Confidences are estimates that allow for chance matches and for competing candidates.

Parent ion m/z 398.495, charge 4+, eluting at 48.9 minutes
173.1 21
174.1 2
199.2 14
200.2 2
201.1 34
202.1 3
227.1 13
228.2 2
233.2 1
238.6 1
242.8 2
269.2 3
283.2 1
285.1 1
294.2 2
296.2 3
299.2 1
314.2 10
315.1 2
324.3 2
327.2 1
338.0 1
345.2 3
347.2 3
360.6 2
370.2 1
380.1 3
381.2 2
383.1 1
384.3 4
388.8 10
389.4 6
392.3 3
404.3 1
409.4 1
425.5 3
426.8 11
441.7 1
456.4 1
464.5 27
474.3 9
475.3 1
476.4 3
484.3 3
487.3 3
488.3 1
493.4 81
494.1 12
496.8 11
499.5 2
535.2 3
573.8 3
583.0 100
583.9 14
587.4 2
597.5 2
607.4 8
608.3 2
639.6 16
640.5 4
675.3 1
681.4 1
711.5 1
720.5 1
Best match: ISLLPGKDGLLHISK
Chance of being right: 0.99
Chemical formula: C73H127N19O20
Theoretical neutral mass: 1589.9505 Da
Matched intensity: 67%
Protein match: Polyribonucleotide nucleotidyltransferase (pnp, U1F923)
Species: Cutibacterium granulosum
Neutral mass: 1589.951 Da
Fragment annotation:
* 583.0 = y11 2+
* 493.4 = y14 3+
* 201.1 = b2
* 464.5 = y13 3+
* 173.1 = a2
* 639.6 = y12 2+
* 496.8 = y9-H2O 2+
* 426.8 = y12 3+
* 314.2 = b3
* 384.3 = y7 2+
* 347.2 = y3
* 296.2 = b3-H2O
* 484.3 = y4
* 242.8 = y4 2+

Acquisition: Taxon: Cutibacterium granulosum DSM 20700. enzyme=trypsin. Instrument used: Orbitrap Fusion Lumos. Fragmentation used: CID. Fragments were measured at unit resolution, so match them within 0.5 m/z.